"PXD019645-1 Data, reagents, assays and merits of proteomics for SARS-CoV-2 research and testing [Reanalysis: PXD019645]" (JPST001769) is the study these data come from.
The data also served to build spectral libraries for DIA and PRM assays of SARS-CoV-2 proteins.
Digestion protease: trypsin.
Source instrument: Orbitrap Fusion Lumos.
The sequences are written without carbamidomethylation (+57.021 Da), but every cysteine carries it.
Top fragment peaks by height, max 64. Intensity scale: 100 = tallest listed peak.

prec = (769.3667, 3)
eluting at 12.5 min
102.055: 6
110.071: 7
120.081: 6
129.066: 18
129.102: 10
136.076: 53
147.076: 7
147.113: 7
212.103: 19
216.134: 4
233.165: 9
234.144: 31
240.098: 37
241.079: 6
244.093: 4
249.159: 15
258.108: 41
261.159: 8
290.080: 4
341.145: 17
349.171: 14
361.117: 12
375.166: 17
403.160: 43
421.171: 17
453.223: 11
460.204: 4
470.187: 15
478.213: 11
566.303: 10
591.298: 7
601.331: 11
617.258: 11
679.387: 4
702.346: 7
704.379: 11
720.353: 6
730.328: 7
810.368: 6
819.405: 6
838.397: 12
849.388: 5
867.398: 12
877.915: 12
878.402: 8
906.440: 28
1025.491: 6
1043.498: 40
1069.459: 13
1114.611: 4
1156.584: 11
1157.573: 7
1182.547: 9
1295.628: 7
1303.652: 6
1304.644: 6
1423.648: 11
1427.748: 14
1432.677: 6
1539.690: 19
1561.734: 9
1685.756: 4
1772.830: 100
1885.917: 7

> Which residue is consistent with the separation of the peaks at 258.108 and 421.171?
Observed 163.063, residue mass 163.063, matched to tyrosine (Y).

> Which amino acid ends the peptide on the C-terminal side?
K = lysine.

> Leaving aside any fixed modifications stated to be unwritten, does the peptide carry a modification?
No modification to report.

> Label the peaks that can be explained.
[(147.113, "y1+ +K"), (234.144, "y2+ +S"), (349.171, "y3+ +D"), (478.213, "y4+ +E"), (591.298, "y5+ +L"), (704.379, "y6+ +L"), (819.405, "y7+ +D"), (906.440, "y8+ +S"), (1043.498, "y9+ +H"), (1156.584, "y10+ +L"), (1303.652, "y11+ +F"), (1561.734, "y13+ +EE"), (838.397, "y14++ +N"), (1772.830, "y15+ +P"), (1885.917, "y16+ +I"), (258.108, "b2+ +EQ"), (421.171, "b3+ +Y"), (129.102, "y1-H2O+"), (216.134, "y2-H2O+"), (460.204, "y4-H2O+"), (1025.491, "y9-H2O+"), (877.915, "y15-H2O++"), (878.402, "y15-NH3++"), (240.098, "b2-H2O+"), (241.079, "b2-NH3+"), (403.160, "b3-H2O+"), (849.388, "b14-H2O++"), (102.055, "a1+"), (212.103, "internal PN"), (233.165, "internal FL-CO"), (244.093, "internal NE"), (261.159, "internal FL"), (341.145, "internal PNE"), (470.187, "internal PNEE"), (617.258, "internal PNEEF"), (110.071, "immonium H"), (120.081, "immonium F"), (136.076, "immonium Y")]

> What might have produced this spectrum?
EQYIPNEEFLHSDLLEDSK, probability 0.99

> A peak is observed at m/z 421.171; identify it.
m/z 421.171 is assigned as b3+, that is, the first 3 residues (EQY), charge 1+.